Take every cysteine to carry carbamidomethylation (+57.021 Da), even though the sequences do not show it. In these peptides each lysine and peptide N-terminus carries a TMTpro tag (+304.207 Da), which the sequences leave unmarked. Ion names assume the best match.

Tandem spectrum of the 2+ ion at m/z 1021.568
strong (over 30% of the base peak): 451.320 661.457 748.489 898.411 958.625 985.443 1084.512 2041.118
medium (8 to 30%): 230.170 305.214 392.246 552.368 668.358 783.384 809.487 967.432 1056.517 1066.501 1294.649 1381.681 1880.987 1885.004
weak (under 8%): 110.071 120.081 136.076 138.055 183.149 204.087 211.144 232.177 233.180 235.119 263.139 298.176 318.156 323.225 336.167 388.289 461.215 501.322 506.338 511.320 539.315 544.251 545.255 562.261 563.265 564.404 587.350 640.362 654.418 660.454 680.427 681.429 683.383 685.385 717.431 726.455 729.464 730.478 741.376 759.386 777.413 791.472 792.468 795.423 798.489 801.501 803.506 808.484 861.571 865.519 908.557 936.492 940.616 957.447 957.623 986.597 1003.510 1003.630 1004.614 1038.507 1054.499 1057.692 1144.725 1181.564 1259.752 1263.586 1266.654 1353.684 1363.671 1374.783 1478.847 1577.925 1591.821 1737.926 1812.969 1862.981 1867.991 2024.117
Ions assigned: 451.320 = y1; 564.404 = y2; 661.457 = y3; 748.489 = y4; 861.571 = y5; 958.625 = y6; 1057.692 = y7; 1144.725 = y8; 1259.752 = y9; 1374.783 = y10; 392.246 = b1; 539.315 = b2; 668.358 = b3; 783.384 = b4; 898.411 = b5; 985.443 = b6; 1084.512 = b7; 1181.564 = b8; 1294.649 = b9; 1381.681 = b10; 1591.821 = b12; 730.478 = y4-H2O; 940.616 = y6-H2O; 967.432 = b6-H2O; 1066.501 = b7-H2O; 1363.671 = b10-H2O; 511.320 = a2; 640.362 = a3; 957.447 = a6; 1056.517 = a7; 1266.654 = a9; 1353.684 = a10; 183.149 = PL-CO internal; 211.144 = PL internal; 298.176 = PLS internal; 120.081 = immonium F; 305.214 = tag ion
ID: SFEDDSVPLSPLK (0.99)
Monoisotopic mass: 2041.1229 Da | Share of listed intensity explained: 65% | Observed mass: 2041.121 Da | Termini: one end was not made by the enzyme | Residues whose order the peaks leave open: none

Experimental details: Sample organism: Rattus norvegicus. Experimental condition: material: hippocampus; time: young adult (8 weeks old at start); tmt mix: ethanol gavage and water gavage rats; fraction: 23. The digesting enzyme was trypsin. Spectrometer: Q Exactive HF.